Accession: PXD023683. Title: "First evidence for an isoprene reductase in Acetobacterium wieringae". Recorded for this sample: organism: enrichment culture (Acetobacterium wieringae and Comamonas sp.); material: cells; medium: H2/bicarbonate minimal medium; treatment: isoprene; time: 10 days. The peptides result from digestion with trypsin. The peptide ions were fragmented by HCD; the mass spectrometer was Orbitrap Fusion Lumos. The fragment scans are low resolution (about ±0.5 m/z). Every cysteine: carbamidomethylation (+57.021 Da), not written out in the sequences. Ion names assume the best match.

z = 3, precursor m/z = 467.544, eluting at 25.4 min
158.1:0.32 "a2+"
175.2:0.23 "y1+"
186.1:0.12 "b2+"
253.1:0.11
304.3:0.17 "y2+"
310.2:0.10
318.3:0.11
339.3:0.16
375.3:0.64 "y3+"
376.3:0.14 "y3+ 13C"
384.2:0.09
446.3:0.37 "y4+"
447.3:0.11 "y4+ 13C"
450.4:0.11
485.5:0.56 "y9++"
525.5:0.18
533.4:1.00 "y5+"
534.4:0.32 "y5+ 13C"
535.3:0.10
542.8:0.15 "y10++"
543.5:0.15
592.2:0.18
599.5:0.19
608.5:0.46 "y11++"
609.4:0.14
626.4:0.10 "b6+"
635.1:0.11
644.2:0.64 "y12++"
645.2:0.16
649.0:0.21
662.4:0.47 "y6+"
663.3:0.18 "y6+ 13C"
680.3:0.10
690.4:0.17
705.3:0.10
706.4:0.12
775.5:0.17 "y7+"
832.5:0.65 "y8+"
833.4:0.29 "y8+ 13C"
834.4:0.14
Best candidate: NAMDHGLESAAER
Match probability: 99%
Monoisotopic mass: 1399.6150 Da; Matched intensity: 72%; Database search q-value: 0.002; Residues the ladder does not order: none